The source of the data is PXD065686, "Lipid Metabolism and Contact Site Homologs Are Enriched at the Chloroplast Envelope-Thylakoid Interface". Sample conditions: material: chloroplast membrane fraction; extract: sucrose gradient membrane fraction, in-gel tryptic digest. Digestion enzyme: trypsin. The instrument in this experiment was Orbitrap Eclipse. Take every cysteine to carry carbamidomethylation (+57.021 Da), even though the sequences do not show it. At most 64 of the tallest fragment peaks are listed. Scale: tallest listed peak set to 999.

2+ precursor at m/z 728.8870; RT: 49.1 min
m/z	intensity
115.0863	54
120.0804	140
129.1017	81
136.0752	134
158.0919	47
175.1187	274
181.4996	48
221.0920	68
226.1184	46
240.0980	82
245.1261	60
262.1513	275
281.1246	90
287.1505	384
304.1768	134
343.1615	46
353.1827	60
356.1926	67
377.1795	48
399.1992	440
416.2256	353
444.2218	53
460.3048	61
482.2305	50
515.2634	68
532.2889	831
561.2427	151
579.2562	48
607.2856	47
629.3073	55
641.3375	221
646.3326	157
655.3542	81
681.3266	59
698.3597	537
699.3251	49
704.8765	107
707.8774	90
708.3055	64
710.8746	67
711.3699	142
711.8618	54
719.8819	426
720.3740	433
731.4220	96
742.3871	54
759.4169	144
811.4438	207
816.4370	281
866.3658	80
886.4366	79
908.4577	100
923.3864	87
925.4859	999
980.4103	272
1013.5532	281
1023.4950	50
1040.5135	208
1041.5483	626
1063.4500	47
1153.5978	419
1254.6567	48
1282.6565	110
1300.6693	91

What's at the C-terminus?
R, arginine.

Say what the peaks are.
120.08 (F immonium), 158.09 (y(1)-NH3+), 175.12 (y(1)+), 226.12 (internal PQ), 245.13 (y(2)-NH3+), 262.15 (y(2)+), 287.15 (b(2)-NH3+), 304.18 (b(2)+), 343.16 (internal LDN), 399.20 (y(4)-NH3+), 416.23 (y(4)+), 515.26 (b(4)-NH3+), 532.29 (b(4)+), 629.31 (b(5)-NH3+), 641.34 (y(6)+), 646.33 (b(5)+), 655.35 (y(12)++), 681.33 (y(7)-NH3+), 698.36 (y(7)+), 719.88 (p-H2O++), 720.37 (p-NH3++), 731.42 (a(6)+), 742.39 (b(6)-NH3+), 759.42 (b(6)+), 811.44 (y(8)+), 816.44 (b(7)+), 908.46 (y(9)-NH3+), 925.49 (y(9)+), 1013.55 (a(9)+), 1023.50 (y(10)-NH3+), 1040.51 (y(10)+), 1041.55 (b(9)+), 1153.60 (y(11)+), 1254.66 (a(12)+), 1282.66 (b(12)+)

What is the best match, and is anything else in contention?
FRLDNLGPQPGSR
Match probability: 99%
Could also be: none found

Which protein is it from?
Large ribosomal subunit protein uL15c (RPL15, P31165, Pisum sativum), residues 66 to 78.

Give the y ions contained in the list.
y1, y2, y4, y6, y7, y8, y9, y10, y11 and y12.

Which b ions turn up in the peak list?
b2, b4, b5, b6, b7, b9 and b12.